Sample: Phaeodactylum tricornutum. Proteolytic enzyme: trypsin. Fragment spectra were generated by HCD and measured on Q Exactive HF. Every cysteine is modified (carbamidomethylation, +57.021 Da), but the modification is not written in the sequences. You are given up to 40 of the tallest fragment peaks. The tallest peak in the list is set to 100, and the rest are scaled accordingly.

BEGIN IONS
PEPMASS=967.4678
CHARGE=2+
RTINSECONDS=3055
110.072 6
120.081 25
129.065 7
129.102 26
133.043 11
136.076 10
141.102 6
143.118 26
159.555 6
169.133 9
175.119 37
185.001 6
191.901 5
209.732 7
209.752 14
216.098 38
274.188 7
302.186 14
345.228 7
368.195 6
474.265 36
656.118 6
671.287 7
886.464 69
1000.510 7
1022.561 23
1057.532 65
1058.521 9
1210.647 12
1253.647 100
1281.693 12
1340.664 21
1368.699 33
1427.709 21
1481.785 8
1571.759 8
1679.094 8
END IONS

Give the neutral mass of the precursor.
The value is 1932.921 Da, the product of (m/z − 1.00728) and 2.

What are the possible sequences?
TNFGSSSPVGNPSLDEAVR
Confidence in the match: 99%

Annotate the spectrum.
120.081	F immonium
175.119	y1
216.098	b2
274.188	y2
345.228	y3
368.195	internal PVGN
474.265	y4
886.464	y8
1000.510	y9
1057.532	y10
1253.647	y12
1340.664	y13
1427.709	y14
1571.759	y16

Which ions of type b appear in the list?
b2.

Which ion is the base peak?
That's y12 at m/z 1253.647, in other words the last 12 residues (PVGNPSLDEAVR), charge 1+.

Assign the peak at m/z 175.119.
Assignment for m/z 175.119: y1, i.e. the last residue (R), charge 1+.

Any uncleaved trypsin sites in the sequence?
None were missed.